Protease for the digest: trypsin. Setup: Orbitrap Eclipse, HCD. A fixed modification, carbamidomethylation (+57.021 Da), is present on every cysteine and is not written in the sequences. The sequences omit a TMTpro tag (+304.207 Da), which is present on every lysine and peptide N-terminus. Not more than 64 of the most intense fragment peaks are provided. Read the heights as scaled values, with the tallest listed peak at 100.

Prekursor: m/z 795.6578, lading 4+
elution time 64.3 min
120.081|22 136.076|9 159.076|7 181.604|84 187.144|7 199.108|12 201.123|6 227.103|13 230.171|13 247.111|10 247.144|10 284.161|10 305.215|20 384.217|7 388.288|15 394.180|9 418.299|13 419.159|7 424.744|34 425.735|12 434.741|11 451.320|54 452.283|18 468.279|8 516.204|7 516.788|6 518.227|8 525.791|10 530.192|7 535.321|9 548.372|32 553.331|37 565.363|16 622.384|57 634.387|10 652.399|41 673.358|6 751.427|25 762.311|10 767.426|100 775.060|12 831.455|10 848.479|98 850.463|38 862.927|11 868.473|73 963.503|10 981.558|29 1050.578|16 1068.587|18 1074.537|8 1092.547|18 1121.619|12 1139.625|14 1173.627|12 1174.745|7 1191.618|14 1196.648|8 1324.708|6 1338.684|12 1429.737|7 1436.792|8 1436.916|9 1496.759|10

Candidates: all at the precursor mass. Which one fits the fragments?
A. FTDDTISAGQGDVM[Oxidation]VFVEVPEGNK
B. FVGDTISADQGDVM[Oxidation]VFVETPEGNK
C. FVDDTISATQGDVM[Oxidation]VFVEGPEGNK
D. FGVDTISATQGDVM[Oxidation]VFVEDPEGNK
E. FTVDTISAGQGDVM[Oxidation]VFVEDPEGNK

E. Looking at matched b and y ions, we get 8 for A, 9 for B, 7 for C, 14 for D and 21 for E.

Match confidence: 99%
Interpreted peaks:
m/z 120.081: F immonium
m/z 159.076: int. SA
m/z 199.108: int. PE-CO
m/z 201.123: int. TV
m/z 227.103: int. PE
m/z 247.111: int. VM[Oxidation]
m/z 247.144: int. VF
m/z 305.215: intact tag
m/z 394.180: int. M[Oxidation]VF
m/z 419.159: int. GDVM[Oxidation]
m/z 424.744: y5 2+
m/z 451.320: y1
m/z 452.283: b1
m/z 535.321: b2-H2O
m/z 553.331: b2
m/z 565.363: y2
m/z 622.384: y3
m/z 634.387: b3-H2O
m/z 652.399: b3
m/z 751.427: y4
m/z 767.426: b4
m/z 831.455: y5-NH3
m/z 848.479: y5
m/z 850.463: b5-H2O
m/z 868.473: b5
m/z 963.503: y6
m/z 981.558: b6
m/z 1050.578: b7-H2O
m/z 1068.587: b7
m/z 1074.537: y7-H2O
m/z 1092.547: y7
m/z 1121.619: b8-H2O
m/z 1139.625: b8
m/z 1191.618: y8
m/z 1196.648: b9
m/z 1324.708: b10
m/z 1338.684: y9
m/z 1496.759: b12